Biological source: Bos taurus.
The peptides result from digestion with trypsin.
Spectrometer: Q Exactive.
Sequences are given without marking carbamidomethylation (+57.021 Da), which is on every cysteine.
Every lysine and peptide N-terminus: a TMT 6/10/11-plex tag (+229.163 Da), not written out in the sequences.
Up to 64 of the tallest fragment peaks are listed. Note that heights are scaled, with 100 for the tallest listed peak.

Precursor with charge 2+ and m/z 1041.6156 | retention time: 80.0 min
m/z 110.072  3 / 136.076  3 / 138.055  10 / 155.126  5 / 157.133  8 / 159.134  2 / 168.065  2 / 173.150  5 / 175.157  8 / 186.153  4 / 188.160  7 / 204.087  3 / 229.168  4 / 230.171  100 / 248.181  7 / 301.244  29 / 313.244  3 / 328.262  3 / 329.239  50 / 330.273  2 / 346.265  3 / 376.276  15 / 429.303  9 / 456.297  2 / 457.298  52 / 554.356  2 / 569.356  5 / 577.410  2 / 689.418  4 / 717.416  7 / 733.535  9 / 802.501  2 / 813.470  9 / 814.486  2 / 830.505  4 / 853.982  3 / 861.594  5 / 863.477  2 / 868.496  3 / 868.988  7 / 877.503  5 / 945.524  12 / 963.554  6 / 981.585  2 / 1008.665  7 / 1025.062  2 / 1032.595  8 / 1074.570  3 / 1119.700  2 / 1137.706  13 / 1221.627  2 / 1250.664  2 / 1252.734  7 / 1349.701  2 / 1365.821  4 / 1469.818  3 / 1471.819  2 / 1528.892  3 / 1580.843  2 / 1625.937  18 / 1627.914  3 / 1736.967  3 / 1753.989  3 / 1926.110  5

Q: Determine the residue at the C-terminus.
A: Lysine, symbol K.

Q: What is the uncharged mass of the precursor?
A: 2081.217 Da = 2 × (m/z − 1.00728).

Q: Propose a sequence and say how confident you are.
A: VQPYLDEFQKK
Confidence: confident

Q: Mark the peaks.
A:
376.276,y1
733.535,y2
861.594,y3
1008.665,y4
1137.706,y5
569.356,y5++
1252.734,y6
1365.821,y7
1528.892,y8
1625.937,y9
813.470,y9++
1753.989,y10
877.503,y10++
329.239,b1
457.298,b2
554.356,b3
717.416,b4
830.505,b5
945.524,b6
1074.570,b7
1221.627,b8
1349.701,b9
853.982,b10++
1119.700,y5-H2O
1736.967,y10-NH3
868.496,y10-H2O++
868.988,y10-NH3++
301.244,a1
429.303,a2
689.418,a4
802.501,a5
136.076,imm(Y)
230.171,intact tag

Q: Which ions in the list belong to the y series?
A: y1, y2, y3, y4, y5, y6, y7, y8, y9 and y10.

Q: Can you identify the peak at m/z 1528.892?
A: It is y8 at m/z 1528.892: the last 8 residues (YLDEFQKK), charge 1+.